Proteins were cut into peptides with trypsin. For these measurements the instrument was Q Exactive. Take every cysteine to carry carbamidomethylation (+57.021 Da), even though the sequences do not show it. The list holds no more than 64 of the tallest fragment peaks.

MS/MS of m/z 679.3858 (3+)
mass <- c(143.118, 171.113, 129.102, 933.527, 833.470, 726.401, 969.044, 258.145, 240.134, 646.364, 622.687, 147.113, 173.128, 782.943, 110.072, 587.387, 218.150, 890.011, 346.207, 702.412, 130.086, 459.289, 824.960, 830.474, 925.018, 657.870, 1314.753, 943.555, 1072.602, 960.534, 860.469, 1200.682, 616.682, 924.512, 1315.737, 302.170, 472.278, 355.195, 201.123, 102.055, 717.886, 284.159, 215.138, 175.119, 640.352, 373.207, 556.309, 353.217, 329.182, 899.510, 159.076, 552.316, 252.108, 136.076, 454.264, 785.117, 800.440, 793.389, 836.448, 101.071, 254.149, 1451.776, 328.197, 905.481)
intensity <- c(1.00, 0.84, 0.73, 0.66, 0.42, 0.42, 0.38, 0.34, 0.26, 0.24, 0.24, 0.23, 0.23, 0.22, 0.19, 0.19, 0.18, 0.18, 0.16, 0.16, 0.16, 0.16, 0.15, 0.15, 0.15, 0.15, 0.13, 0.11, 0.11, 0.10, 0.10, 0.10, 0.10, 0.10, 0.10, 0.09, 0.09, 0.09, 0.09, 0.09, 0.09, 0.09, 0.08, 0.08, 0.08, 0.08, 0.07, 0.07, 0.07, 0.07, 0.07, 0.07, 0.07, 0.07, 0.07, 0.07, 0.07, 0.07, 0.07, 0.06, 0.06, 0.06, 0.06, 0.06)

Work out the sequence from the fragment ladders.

With a charge of 3+, the precursor at m/z 679.3858 amounts to 2035.136 Da as a neutral molecule.

y ions: C-terminus first, starting mass water plus a proton (19.018):
y1 147.113: +128.095 = K
y2 218.150: +71.037 = A
y3 346.207: +128.057 = Q
y4 459.289: +113.082 = L/I
y5 587.387: +128.098 = K
y6 702.412: +115.025 = D
y7 830.474: +128.062 = Q
y8 943.555: +113.081 = L/I
y9 1072.602: +129.047 = E
y10 1200.682: +128.080 = K
y12 1451.776: +251.094 = tentatively H + N, order unknown
What is left from the last y ion to MH+: 584.37 = residues left unassigned

Reading from the N-terminal end, the b series starts at a proton (1.007):
b2 171.113: +170.106 = tentatively A + V, or G + L/I, order unknown
b3 258.145: +87.032 = S
b5 472.278: +214.133 = tentatively L/I + T, order unknown

Between the cleavages of b 472.278 and y 1451.776, by the precursor mass: 113.10 = L/I

What the steps support is (170.106 Da)S(214.133 Da)L(251.094 Da)KELQDKLQAK; they leave the rest open. L is written for L/I.

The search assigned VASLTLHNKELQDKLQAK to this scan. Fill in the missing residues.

VA accounts for the 170.106 gap (calc. 170.106).
LT accounts for the 214.133 gap (calc. 214.132).
HN accounts for the 251.094 gap (calc. 251.102).
The whole peptide comes to 2035.143 Da, against 2035.136 measured.

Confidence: 99%
Annotation:
| m/z | ion |
|---|---|
| 147.113 | y1+ |
| 218.150 | y2+ |
| 346.207 | y3+ |
| 459.289 | y4+ |
| 587.387 | y5+ |
| 702.412 | y6+ |
| 830.474 | y7+ |
| 943.555 | y8+ |
| 1072.602 | y9+ |
| 1200.682 | y10+ |
| 1314.753 | y11+ |
| 657.870 | y11++ |
| 1451.776 | y12+ |
| 726.401 | y12++ |
| 782.943 | y13++ |
| 833.470 | y14++ |
| 890.011 | y15++ |
| 933.527 | y16++ |
| 622.687 | y16+++ |
| 969.044 | y17++ |
| 646.364 | y17+++ |
| 171.113 | b2+ |
| 258.145 | b3+ |
| 472.278 | b5+ |
| 129.102 | y1-H2O+ |
| 130.086 | y1-NH3+ |
| 201.123 | y2-NH3+ |
| 328.197 | y3-H2O+ |
| 329.182 | y3-NH3+ |
| 717.886 | y12-NH3++ |
| 824.960 | y14-NH3++ |
| 924.512 | y16-H2O++ |
| 925.018 | y16-NH3++ |
| 960.534 | y17-NH3++ |
| 240.134 | b3-H2O+ |
| 353.217 | b4-H2O+ |
| 454.264 | b5-H2O+ |
| 143.118 | a2+ |
| 159.076 | internal AS |
| 215.138 | internal LT |
| 252.108 | internal HN |
| 284.159 | internal SLT-H2O |
| 302.170 | internal SLT |
| 373.207 | internal ASLT |
| 101.071 | imm(Q) |
| 102.055 | imm(E) |
| 110.072 | imm(H) |